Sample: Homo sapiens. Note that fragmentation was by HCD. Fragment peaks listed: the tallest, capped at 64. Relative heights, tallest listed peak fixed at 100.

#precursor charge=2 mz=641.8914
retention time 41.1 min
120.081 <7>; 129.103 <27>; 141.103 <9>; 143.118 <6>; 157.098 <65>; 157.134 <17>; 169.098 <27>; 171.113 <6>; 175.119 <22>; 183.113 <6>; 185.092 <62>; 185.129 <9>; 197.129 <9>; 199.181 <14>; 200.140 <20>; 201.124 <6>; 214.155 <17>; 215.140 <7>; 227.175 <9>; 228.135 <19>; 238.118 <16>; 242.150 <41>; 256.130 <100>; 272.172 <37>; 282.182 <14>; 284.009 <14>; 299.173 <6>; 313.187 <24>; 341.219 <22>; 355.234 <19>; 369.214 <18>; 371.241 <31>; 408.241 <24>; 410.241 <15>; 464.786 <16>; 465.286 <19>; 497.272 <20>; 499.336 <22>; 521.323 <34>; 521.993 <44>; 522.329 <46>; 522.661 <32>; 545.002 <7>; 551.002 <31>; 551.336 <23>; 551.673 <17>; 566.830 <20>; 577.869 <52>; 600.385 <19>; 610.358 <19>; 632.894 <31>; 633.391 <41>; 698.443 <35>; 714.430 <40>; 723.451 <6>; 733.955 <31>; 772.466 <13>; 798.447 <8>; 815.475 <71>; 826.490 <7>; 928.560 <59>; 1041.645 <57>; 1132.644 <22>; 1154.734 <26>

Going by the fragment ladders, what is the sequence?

Since the precursor at m/z 641.8914 has charge 2+, its neutral mass is 1281.768 Da.

Starting from water plus a proton (19.018), the y series reads from the C-terminus:
y1 175.119: +156.101 = R
y2 272.172: +97.053 = P
y3 371.241: +99.069 = V
y4 499.336: +128.095 = K
y5 600.385: +101.049 = T
y6 714.430: +114.045 = N
y7 815.475: +101.045 = T
y8 928.560: +113.085 = L/I
y9 1041.645: +113.085 = L/I
y10 1154.734: +113.089 = L/I
Difference between MH+ and the last y ion: 128.04 = Q

The b series is read from the N-terminus and starts from a proton (1.007):
b2 242.150: +241.143 = possibly L/I + Q (order not shown)
b3 355.234: +113.084 = L/I

The matching sequence is QILLTNTKVPR, which has a calculated mass of 1281.777 Da. These steps cannot tell L from I.

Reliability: 0.90
Identified fragments:
175.119 → y_1
272.172 → y_2
371.241 → y_3
499.336 → y_4
600.385 → y_5
714.430 → y_6
815.475 → y_7
408.241 → y_7(2+)
928.560 → y_8
464.786 → y_8(2+)
1041.645 → y_9
521.323 → y_9(2+)
1154.734 → y_10
577.869 → y_10(2+)
242.150 → b_2
355.234 → b_3
798.447 → y_7-NH3
214.155 → a_2
632.894 → parent-H2O(2+)
197.129 → internal-VP
199.181 → internal-IL-CO
215.140 → internal-LT
227.175 → internal-IL
465.286 → y_8(2+) 13C
633.391 → parent-H2O(2+) 13C